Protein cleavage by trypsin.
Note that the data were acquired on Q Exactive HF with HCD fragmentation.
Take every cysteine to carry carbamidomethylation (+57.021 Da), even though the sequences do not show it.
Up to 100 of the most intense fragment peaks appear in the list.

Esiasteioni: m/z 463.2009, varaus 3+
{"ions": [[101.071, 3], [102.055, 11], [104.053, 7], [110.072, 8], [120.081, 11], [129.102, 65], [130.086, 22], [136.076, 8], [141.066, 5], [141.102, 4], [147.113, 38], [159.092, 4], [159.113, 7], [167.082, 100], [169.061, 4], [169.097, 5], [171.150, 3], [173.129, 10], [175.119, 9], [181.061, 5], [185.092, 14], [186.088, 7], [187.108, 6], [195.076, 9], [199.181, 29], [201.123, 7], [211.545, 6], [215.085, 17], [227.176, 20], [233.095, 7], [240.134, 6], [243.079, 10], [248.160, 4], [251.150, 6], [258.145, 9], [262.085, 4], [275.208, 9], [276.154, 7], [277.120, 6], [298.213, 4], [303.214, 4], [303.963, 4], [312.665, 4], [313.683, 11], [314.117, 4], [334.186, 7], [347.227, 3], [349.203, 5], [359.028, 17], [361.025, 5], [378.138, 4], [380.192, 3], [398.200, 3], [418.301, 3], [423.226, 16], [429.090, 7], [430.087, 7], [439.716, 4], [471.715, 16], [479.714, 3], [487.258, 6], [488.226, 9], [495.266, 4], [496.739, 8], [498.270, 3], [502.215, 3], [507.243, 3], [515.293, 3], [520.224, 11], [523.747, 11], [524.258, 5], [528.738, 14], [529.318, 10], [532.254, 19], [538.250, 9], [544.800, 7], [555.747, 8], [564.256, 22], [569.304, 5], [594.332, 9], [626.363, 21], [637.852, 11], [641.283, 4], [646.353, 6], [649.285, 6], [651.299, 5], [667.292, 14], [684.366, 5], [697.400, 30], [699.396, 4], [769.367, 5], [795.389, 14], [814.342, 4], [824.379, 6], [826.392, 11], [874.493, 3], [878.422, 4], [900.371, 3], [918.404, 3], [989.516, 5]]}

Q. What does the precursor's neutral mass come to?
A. (m/z − 1.00728) × 3 = 1386.581 Da.

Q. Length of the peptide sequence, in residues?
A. It contains 11 residues.

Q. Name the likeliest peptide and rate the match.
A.
  EMANM[Oxidation]KEDFEK: confident, 99%

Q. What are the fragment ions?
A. a1 (102.06), M immonium (104.05), F immonium (120.08), y1-18 (129.10), y1-17 (130.09), y1 (147.11), a2 (233.10), b2-18 (243.08), y2-18 (258.15), y2 (276.15), b3-18 (314.12), y6^2+ (398.20), y3 (423.23), y7-64^2+ (439.72), y7^2+ (471.72), y8-64^2+ (496.74), y8-17^2+ (520.22), y8^2+ (528.74), y9-64^2+ (532.25), y4 (538.25), y9-17^2+ (555.75), y9^2+ (564.26), y5-18 (649.29), y5 (667.29), y6 (795.39), y7-64 (878.42)

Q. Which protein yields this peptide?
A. Myosin-4 (Myh4, Q5SX39), residues 852 to 862.